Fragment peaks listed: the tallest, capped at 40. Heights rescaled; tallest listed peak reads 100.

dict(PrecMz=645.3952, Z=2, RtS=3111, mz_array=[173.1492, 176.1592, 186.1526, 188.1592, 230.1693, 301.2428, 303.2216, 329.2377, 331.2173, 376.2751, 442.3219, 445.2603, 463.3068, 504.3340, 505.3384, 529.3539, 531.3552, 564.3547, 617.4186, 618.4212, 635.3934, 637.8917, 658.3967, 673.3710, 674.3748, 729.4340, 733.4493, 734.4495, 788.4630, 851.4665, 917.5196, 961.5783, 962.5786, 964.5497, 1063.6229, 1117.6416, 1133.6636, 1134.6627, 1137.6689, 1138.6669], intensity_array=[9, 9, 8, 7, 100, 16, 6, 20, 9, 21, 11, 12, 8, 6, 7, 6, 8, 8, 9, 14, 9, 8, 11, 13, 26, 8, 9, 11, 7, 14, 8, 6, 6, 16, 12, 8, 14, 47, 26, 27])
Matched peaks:
230.1693	cleaved tag
376.2751	y1
673.3710	b4
445.2603	b2
331.2173	b1
617.4186	y3
504.3340	y2
303.2216	a1
Rank 1: [+229.1629]-TNIDLQK[+229.1629]
Conf.: 90%
Alternatives: none found
Modifications: a TMT 6/10/11-plex tag on the N-terminus and a TMT 6/10/11-plex tag on K7; Formula: C51[13C]8H102N12[15N]2O17; Calculated mass: 1288.7756 Da; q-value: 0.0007; Neutral mass: 1288.776 Da; Residues whose order the peaks leave open: I3-D4

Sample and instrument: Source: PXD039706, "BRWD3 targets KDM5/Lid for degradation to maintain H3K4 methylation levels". Organism(s): Drosophila melanogaster. The sample: material: embryos; time: 18-24 h after egg laying; extract: anti-HA immunoprecipitation; mixed conditions: BRWD3-HA IP and Oregon-R control IP, 3 replicates each. Proteolysis was carried out with trypsin. MS2 spectra: HCD, acquired on Orbitrap Fusion.